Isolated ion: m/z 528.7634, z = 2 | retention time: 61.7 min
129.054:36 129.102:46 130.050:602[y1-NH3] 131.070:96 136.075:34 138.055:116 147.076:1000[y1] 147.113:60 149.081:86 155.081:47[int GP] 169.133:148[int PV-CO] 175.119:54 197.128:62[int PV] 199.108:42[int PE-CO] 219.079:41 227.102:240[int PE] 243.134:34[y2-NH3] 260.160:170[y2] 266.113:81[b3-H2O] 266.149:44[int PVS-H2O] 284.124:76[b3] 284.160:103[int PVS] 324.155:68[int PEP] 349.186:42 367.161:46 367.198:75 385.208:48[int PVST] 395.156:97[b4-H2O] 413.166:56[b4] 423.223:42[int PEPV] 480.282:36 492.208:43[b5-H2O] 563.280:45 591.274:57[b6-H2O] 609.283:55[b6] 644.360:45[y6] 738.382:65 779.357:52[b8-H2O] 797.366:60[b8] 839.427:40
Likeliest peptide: EGPEPVSTLQ - confident, 98%
Theoretical neutral mass: 1055.5135 Da
Precursor error: -1.2 ppm
Share of listed intensity explained: 78%
Backbone bonds with an ion: 5 of 9
Organism: Marchantia polymorpha
Precursor neutral mass: 1055.512 Da

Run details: Organism: Marchantia polymorpha. Proteins were digested with trypsin. The spectra come from Orbitrap Exploris 480, and fragmentation was by HCD.